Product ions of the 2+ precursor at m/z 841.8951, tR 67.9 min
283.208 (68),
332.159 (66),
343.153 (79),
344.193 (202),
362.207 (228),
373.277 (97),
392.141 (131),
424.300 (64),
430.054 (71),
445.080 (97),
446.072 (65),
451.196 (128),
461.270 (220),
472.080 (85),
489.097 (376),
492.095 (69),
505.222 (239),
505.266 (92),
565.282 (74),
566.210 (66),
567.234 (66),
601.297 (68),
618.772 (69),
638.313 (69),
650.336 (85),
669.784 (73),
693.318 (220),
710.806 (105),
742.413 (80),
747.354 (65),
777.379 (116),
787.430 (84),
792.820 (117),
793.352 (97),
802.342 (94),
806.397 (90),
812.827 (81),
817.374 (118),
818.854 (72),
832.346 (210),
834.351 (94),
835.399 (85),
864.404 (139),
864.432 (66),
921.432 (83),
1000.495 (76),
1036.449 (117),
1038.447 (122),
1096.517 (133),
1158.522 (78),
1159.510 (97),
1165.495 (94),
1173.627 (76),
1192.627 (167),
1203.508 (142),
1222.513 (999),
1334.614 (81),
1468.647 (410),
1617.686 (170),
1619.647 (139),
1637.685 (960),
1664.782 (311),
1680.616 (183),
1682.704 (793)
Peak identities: y3 +EM[+15.9949]R 451.196 | y5 +EI 693.318 | y6 +I 806.397 | y7 +D 921.432 | y8 +D 1036.449 | y9 +E 1165.495 | y10 +G 1222.513 | y12 +FV 1468.647 | b3 +LTF 362.207 | b4 +V 461.270 | y10-CH4SO 1158.522 | b3-H2O 344.193
Candidate: LTFVGEDDIEIEM[+15.9949]R
Estimated probability: 99%
Molecular formula: C72H115N17O27S
Intensity explained: 28%
Cleavages seen: 9 of 13
Protein match: Tudor and KH domain-containing protein (TDRKH, A0AAA9SM86)
Protein positions: 45-58
Observed mass: 1681.776 Da
Residues whose order the peaks leave open: L1-T2, E10-I11, E12-R14

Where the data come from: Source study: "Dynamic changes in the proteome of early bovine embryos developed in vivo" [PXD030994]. The sample was obtained from Bos taurus. Experimental condition: strain: Holstein (donor dams); material: pooled embryos; setting: developed in vivo; time: 8-12 cell stage. Proteolytic enzyme: trypsin. The mass spectrometer was timsTOF Pro.